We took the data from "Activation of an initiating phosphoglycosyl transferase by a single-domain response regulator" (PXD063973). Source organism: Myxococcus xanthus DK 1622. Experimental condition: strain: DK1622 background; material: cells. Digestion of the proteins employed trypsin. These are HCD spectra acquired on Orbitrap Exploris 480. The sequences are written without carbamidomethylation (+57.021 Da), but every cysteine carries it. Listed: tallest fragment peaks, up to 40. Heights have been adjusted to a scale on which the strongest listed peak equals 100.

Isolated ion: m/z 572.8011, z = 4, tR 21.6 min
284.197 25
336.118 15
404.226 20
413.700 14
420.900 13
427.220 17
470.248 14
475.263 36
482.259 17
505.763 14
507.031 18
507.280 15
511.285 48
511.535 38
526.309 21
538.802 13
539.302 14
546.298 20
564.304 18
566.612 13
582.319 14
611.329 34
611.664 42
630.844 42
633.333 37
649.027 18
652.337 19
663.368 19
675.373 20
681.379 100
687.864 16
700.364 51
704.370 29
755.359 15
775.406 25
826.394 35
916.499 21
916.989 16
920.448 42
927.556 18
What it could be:
- DMPLSELKNPSIATQHTLHR: high
Theoretical neutral mass: 2287.1743 Da | Intensity explained: 48% | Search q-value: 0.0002 | Source protein: Molybdopterin oxidoreductase, iron-sulfur binding subunit (MXAN_6079, Q1CZF9) | Organism: Myxococcus xanthus | Observed mass: 2287.175 Da | Cleavage: one end was not made by the enzyme | Stretches of unproven order: D1-M2, S5-E6, L7-K8, A13-Q15, T17-R20
Matched peaks: 681.379 (y_18+++); 511.285 (y_18++++); 611.664 (y_16+++ isotope); 630.844 (y_11++); 511.535 (y_18++++ isotope); 611.329 (y_16+++); 526.309 (y_4); 916.499 (y_16++); 663.368 (y_5); 649.027 (y_17+++); 427.220 (int. PLSE); 482.259 (y_8++); 687.864 (y_12++); 582.319 (y_10++); 539.302 (y_14+++); 538.802 (y_9++); 420.900 (y_11+++)